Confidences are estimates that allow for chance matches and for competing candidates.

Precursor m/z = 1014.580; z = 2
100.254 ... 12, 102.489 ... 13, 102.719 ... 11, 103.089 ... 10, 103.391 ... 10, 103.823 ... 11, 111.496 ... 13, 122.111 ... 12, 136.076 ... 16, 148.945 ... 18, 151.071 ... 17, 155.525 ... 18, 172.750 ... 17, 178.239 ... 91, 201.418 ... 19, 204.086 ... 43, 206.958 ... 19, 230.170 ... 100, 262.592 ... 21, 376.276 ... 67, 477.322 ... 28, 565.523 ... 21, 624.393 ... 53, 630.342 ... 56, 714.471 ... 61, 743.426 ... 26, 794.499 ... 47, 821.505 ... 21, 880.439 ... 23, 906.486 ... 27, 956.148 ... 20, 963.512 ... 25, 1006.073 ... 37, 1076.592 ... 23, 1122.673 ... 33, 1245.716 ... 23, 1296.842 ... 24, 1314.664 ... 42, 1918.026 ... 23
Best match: [+229.1629]-ANNTLYGLSAGIFTK[+229.1629] (99%)
Intensity explained: 47% | Protein match: Aldehyde dehydrogenase domain-containing protein (ALDH1A1, A0ABI7Y9T4) | Location: 421-435 | Protein's organism: Felis catus | Measured neutral mass: 2027.145 Da | Stretches of unproven order: A1-T4, S9-A10, G11-I12
Peak assignments: 376.276: y1; 477.322: y2; 624.393: y3; 794.499: y5; 1122.673: y9; 630.342: b4; 743.426: b5; 906.486: b6; 963.512: b7; 1076.592: b8; 1006.073: prec-NH3²⁺; 136.076: immonium Y; 230.170: cleaved tag

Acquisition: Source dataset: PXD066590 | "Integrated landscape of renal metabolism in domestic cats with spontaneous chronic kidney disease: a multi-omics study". The specimen is from Felis catus. The sample: material: kidney medulla. The proteins underwent trypsin digestion. Data were collected on Orbitrap Fusion Lumos.